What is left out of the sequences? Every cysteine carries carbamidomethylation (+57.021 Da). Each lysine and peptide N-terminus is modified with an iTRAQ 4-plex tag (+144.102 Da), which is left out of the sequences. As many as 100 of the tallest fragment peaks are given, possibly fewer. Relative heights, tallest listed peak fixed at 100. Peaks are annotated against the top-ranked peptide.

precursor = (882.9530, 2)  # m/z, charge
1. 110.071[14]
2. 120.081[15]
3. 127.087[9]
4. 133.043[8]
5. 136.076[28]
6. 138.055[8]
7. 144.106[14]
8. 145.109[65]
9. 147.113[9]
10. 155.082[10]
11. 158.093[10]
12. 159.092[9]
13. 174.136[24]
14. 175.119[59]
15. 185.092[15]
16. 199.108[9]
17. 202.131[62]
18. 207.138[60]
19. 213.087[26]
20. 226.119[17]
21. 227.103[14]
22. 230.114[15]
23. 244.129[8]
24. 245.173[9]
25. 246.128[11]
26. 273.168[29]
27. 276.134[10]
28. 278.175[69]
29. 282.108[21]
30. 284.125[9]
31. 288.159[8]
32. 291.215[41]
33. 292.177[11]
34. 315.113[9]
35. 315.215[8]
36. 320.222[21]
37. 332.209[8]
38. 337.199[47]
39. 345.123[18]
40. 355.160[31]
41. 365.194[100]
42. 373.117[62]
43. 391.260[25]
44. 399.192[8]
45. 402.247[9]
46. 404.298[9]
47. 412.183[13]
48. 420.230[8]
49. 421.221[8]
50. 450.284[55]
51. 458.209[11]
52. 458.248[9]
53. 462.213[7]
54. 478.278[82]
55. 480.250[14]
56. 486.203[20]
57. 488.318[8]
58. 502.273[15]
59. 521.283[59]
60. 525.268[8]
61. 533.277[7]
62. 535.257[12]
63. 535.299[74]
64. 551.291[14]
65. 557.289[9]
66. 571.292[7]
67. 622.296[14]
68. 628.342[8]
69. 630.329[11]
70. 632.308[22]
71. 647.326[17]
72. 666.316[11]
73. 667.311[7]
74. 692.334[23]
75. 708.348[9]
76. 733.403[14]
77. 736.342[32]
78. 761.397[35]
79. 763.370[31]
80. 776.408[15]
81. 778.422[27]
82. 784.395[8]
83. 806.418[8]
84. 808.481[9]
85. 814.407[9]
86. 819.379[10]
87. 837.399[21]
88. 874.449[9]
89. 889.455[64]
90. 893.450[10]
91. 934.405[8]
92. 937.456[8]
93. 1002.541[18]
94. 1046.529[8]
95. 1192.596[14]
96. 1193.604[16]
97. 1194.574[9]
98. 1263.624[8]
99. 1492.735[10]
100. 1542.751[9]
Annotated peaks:
- 175.12: y1 +R
- 521.28: y4 +AFQ
- 806.42: y7 +AVD
- 893.45: y8 +S
- 1192.60: y11 +GLE
- 1263.62: y12 +A
- 1492.74: y14 +TQ
- 273.17: b1 +Q
- 502.27: b3 +TQ
- 630.33: b5 +AG
- 158.09: y1-17
- 245.17: a1
- 874.45: precursor-17(2+)
- 120.08: imm(F)
- 145.11: cleaved tag
- 1193.60: y11 13C
First choice: QTQAGLESAVDAFQR
Posterior probability: 0.90
Also possible: none close
PTMs: only the fixed ones | Formula: C72[13C]3H121N22[15N]O26 | Backbone bonds with an ion: 8 of 14 | Measured neutral mass: 1763.891 Da

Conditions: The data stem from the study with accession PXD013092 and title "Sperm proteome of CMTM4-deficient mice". Biological source: Mus musculus. Experimental condition: material: sperm; itraq mix: Cmtm4 knockout and wild type. Protein digestion was performed with trypsin. Instrument: Q Exactive.